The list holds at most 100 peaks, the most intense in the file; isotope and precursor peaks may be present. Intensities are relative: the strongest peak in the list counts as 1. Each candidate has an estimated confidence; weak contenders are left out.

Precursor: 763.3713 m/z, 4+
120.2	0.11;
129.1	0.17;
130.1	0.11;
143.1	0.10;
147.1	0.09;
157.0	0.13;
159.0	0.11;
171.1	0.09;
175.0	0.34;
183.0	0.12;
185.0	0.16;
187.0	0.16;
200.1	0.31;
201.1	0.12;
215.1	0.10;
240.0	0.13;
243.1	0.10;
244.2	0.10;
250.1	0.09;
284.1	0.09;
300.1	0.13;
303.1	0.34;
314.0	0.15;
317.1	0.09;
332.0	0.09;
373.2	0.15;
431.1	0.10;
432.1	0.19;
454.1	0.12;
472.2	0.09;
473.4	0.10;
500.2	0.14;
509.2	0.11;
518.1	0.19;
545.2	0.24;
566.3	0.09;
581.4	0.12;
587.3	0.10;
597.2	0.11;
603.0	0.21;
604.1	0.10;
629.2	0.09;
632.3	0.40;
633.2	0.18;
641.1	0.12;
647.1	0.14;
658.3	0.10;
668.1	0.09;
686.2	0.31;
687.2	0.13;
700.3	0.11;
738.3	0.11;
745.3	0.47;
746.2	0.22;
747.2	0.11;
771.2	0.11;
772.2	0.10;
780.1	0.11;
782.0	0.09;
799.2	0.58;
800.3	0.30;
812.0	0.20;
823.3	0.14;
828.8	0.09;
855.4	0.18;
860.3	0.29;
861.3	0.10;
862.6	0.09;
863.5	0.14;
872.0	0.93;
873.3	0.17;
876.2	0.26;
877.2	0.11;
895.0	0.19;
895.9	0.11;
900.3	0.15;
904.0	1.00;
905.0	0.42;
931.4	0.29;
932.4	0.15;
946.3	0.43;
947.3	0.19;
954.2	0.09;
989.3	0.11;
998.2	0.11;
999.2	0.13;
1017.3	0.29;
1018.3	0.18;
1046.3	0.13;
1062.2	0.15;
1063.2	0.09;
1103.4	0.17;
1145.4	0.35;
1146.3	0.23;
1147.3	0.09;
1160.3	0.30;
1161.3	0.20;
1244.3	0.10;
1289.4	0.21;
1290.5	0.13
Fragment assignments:
y17^2	904.0
b7	799.2
y6	745.3
b8 or b17^2	946.3
y5	632.3
b10	1145.4
y1	175.0
y2	303.1
b6	686.2
y11	1160.3
b7+i	800.3
y8	931.4
b9 or y19^2	1017.3
y7	860.3
y4	545.2
b10+i	1146.3
y6+i	746.2
y12	1289.4
y11+i	1161.3
y3	432.1
y5+i	633.2
y16^2	855.4
y10	1103.4
y8+i	932.4
y6^2	373.2
b2-H2O	240.0
y9	1046.3
y12+i	1290.5
b6+i	687.2
b9^2	509.2
y14^2	738.3
a9	989.3
b24-H2O^2 or b11	1244.3
y7+i	861.3
b6-H2O	668.1
Matches:
#1 KEELGELFAQVPSM[Oxidation]GEEGGDADLSIEKR - very high, 99%
Mods: oxidation on M14
Share of listed intensity explained: 49%
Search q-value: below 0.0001
Species: Homo sapiens
Precursor neutral mass: 3049.456 Da
Residues the ladder does not order: K1-E6, F8-A9, S13-M14, G15-E16

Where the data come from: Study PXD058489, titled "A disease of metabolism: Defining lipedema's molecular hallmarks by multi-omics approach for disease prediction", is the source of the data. The sample was taken from Homo sapiens. Sample details: run type: fraction series; material: subcutaneous adipose tissue; fraction: gel slice 1. Protease for the digest: trypsin. The instrument was Orbitrap Fusion Lumos. The fragment scans are low resolution (about ±0.5 m/z).